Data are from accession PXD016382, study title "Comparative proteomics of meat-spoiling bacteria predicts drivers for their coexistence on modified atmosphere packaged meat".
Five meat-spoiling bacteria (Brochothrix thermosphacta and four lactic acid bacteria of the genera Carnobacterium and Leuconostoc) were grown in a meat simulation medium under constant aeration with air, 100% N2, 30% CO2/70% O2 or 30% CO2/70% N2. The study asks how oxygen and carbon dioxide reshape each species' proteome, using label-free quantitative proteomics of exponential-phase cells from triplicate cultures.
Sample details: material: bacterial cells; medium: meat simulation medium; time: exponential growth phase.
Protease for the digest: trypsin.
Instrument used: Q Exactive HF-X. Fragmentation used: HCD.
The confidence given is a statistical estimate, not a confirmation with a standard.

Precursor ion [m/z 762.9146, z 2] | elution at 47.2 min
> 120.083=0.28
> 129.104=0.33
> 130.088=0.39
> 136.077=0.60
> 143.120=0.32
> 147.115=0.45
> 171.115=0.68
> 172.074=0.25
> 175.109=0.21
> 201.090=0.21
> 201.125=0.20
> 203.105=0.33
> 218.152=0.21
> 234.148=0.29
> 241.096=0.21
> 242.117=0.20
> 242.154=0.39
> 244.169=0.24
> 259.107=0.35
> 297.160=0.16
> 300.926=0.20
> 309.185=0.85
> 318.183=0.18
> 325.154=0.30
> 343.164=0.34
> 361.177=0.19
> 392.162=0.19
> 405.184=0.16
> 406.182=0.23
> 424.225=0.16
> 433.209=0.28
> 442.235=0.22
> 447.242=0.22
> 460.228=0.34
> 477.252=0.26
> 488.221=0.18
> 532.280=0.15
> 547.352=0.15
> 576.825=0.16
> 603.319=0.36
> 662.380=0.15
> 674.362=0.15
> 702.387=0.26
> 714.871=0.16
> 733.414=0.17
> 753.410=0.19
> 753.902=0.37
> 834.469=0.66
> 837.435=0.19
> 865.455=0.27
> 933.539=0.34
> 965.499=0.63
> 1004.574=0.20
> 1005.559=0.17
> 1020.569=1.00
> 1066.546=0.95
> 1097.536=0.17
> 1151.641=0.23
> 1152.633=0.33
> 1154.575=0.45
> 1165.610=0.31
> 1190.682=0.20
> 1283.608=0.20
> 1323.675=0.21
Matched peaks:
1020.569,y10
834.469,y8
136.077,immonium Y
147.115,y1
130.088,y1-NH3
753.902,parent-H2O++
933.539,y9
129.104,y1-H2O
234.148,y2
1190.682,y12
392.162,b4
488.221,b5-NH3
733.414,y7
662.380,y6
547.352,y5
Match: YGNGLSVTADTLVSK (prob. 0.90)
PTMs: none
Error: +20.7 ppm
Backbone bonds with an ion: 10 of 14
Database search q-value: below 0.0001
Observed mass: 1523.815 Da
Probable co-eluting peptide: VAAEGMTYVAVDGNK/2 at m/z 762.88, with b2 171.115, b3 242.154, y3 318.183, y4 433.209, y5 532.280, y6 603.319, y7 702.387, y8 865.455, y11 1154.575, y12 1283.608